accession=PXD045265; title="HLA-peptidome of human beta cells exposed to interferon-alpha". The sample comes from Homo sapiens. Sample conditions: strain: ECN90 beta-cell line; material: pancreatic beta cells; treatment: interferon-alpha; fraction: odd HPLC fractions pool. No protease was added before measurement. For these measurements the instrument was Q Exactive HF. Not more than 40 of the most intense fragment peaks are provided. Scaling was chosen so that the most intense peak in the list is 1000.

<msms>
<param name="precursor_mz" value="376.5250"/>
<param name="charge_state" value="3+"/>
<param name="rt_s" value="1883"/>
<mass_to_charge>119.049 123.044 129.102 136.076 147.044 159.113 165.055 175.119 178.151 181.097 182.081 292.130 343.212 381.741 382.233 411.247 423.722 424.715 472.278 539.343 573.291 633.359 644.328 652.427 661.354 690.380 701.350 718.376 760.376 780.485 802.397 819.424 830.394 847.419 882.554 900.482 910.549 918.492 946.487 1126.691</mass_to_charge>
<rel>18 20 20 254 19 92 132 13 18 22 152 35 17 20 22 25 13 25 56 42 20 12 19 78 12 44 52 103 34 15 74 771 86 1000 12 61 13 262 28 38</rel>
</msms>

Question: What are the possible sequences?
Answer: RNRYAGEVY
Posterior probability: 99%

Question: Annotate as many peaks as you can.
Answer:
* 136.076 = immonium Y
* 182.081 = y1
* 292.130 = int YAG
* 573.291 = b4-NH3
* 633.359 = a5
* 644.328 = b5-NH3
* 661.354 = b5
* 690.380 = a6
* 701.350 = b6-NH3
* 718.376 = b6
* 819.424 = a7
* 830.394 = b7-NH3
* 847.419 = b7
* 918.492 = a8
* 946.487 = b8
Likely interfering peptide: SVYQIKVHR, 3+, precursor 377.22. Ions: y1 175.119, y3 411.247, y4 539.343, y5 652.427, y6 780.485